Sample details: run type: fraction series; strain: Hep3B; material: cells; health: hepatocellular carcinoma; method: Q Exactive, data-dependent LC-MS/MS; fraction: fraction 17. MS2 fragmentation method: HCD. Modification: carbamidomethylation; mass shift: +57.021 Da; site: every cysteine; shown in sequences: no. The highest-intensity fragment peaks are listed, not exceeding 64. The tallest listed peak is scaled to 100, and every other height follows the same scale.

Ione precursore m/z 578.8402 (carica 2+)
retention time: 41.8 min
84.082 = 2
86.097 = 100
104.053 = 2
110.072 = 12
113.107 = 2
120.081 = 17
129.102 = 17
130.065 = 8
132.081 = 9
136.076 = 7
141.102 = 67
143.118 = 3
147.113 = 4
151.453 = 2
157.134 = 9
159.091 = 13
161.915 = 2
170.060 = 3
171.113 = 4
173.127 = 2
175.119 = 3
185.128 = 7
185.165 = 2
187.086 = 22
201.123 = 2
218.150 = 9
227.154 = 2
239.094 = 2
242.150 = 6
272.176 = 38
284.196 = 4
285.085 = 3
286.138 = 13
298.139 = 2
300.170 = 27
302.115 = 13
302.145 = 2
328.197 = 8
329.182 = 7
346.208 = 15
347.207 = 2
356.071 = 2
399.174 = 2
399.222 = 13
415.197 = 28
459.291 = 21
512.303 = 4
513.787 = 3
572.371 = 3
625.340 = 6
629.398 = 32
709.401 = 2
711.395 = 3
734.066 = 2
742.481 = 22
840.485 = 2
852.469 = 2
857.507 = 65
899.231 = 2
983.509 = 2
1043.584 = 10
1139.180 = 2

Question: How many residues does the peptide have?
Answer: The peptide is 10 residues long.

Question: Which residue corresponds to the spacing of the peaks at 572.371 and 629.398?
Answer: The step is 57.027; glycine (G) has residue mass 57.021 and matches it.

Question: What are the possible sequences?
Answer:
#1 LWDLGIIQAK	very strong, 99%

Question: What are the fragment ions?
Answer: 84.082 (imm(K-NH3)), 86.097 (imm(L/I)), 129.102 (y1-H2O), 143.118 (int LG-CO), 147.113 (y1), 159.091 (imm(W)), 171.113 (int LG), 201.123 (y2-NH3), 218.150 (y2), 242.150 (int IQ), 272.176 (a2), 286.138 (int DLG), 300.170 (b2), 302.115 (int WD), 328.197 (y3-H2O), 329.182 (y3-NH3), 346.208 (y3), 399.222 (int DLGI), 415.197 (b3), 459.291 (y4), 513.787 (y9-NH3(2+)), 572.371 (y5), 629.398 (y6), 742.481 (y7), 840.485 (y8-NH3), 857.507 (y8), 1043.584 (y9)
Looks chimeric with: ALVTGYFMQVAHLER (3+), giving 175.119 (y1), 185.128 (b2), 284.196 (b3), 625.340 (y5), 852.469 (y7), 983.509 (y8)